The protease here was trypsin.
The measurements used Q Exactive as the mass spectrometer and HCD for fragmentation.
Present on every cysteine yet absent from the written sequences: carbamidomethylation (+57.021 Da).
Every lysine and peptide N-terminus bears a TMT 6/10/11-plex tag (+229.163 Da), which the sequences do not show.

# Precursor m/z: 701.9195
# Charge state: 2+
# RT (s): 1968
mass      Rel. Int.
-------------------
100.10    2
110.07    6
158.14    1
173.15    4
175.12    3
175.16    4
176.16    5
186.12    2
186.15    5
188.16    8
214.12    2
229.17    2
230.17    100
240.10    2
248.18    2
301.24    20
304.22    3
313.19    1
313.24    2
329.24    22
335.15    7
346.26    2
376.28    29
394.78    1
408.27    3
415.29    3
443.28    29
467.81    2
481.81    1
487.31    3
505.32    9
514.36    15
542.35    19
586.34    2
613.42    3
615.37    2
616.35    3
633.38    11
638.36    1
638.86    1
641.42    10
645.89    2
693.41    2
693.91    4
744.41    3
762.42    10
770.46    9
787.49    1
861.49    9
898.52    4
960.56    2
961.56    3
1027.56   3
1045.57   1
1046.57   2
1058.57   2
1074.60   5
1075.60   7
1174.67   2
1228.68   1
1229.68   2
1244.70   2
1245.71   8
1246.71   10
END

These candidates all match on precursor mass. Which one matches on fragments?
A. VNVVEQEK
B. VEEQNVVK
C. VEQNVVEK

A - VNVVEQEK.

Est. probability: 99%
Annotated peaks: 230.17 cleaved tag, 376.28 y1, 443.28 b2, 329.24 b1, 301.24 a1, 542.35 b3, 514.36 a3, 633.38 y3, 641.42 b4, 762.42 y4, 861.49 y5, 505.32 y2, 770.46 b5, 1075.60 y7 13C, 1074.60 y7, 898.52 b6, 693.91 parent-NH3^2+ 13C, 487.31 y2-H2O, 616.35 y3-NH3, 1027.56 b7, 744.41 y4-H2O, 415.29 a2, 613.42 a4, 186.12 int(NV-CO), 214.12 int(NV), 693.41 parent-NH3^2+, 960.56 y6, 615.37 y3-H2O, 313.19 int(NVV)